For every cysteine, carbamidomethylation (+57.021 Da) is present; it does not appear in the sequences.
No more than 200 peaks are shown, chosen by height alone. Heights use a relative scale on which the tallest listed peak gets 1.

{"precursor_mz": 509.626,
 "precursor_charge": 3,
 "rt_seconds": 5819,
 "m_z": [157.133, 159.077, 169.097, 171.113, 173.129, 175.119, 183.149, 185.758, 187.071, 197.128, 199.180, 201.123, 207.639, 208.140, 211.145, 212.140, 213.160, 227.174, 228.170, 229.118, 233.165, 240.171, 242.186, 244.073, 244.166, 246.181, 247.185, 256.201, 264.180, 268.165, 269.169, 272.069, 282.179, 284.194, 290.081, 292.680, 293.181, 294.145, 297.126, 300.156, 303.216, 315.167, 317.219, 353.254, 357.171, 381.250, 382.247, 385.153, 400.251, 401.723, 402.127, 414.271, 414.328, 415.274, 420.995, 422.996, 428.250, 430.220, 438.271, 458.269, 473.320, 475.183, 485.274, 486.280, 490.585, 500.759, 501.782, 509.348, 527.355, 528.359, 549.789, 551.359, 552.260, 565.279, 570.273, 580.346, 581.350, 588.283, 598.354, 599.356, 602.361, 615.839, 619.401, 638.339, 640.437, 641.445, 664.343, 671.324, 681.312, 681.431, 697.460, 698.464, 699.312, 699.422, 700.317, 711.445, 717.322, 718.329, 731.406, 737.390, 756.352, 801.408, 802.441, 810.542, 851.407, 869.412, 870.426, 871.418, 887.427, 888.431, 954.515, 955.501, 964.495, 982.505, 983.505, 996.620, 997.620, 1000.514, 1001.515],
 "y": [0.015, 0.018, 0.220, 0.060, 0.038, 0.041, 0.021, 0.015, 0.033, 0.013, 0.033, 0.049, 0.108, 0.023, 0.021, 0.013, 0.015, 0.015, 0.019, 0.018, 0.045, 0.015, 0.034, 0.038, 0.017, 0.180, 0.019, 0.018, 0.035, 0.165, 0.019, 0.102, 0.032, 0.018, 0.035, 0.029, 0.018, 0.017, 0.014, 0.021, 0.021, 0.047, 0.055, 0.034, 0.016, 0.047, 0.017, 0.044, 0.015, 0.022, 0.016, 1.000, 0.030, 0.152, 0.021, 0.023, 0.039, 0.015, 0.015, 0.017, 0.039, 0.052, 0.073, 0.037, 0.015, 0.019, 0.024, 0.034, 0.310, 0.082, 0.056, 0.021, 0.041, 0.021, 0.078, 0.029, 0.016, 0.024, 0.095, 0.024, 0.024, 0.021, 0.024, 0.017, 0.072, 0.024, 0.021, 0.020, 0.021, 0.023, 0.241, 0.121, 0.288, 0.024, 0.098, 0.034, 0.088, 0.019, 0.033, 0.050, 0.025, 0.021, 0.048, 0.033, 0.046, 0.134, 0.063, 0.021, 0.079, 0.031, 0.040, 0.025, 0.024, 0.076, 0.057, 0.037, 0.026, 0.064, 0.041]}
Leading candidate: ECLKGELGIIPAVK
ID confidence: confident
Other possibilities: none close
Formula: C68H119N17O20S
Bonds covered: 11 of 13
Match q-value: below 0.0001
Source protein: Probable 2,3-bisphosphoglycerate-independent phosphoglycerate mutase (apgM, O66820)
Position in protein: 377-390
Species: Aquifex aeolicus
Observed mass: 1525.856 Da
Ions assigned:
414.27 → y4
527.36 → y5
699.31 → b6-H2O
697.46 → y7
169.10 → internal-PA
246.18 → y2
268.17 → internal-PAV
415.27 → y4 isotope
869.41 → b8-H2O
698.46 → y7 isotope
207.64 → y4^2+
272.07 → b2-H2O
700.32 → b6-H2O isotope
717.32 → b6
528.36 → y5 isotope
887.43 → b8
570.27 → b5-H2O
982.51 → b9-H2O
640.44 → y6
1000.51 → b9
171.11 → internal-LG
983.51 → b9-H2O isotope
317.22 → y3
381.25 → internal-GIIP
315.17 → internal-KGE
385.15 → b3-H2O
1001.52 → b9 isotope
428.25 → internal-LKGE
996.62 → y10
290.08 → b2
264.18 → y5^2+
242.19 → internal-LK
199.18 → internal-II-CO
187.07 → internal-GE
810.54 → y8
282.18 → internal-IPA
888.43 → b8 isotope
997.62 → y10 isotope
641.45 → y6 isotope
619.40 → y12^2+
588.28 → b5
699.42 → y13^2+
208.14 → y4^2+ isotope
211.15 → internal-IP
183.15 → internal-IP-CO
300.16 → internal-GEL
269.17 → internal-PAV isotope
718.33 → b6 isotope
228.17 → y2-H2O
247.19 → y2 isotope
500.76 → b9^2+
284.19 → internal-LGI
159.08 → internal-GE-CO
227.17 → internal-II

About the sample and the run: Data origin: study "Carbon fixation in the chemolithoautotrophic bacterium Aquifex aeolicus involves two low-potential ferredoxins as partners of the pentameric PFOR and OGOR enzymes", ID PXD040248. The sample under study is from Aquifex aeolicus. Conditions of this sample: strain: VF5; material: cells; medium: SME mineral medium with H2/CO2 and thiosulfate; time: late exponential phase; extract: soluble fraction. Protein digestion was performed with trypsin. Acquisition: HCD on Q Exactive.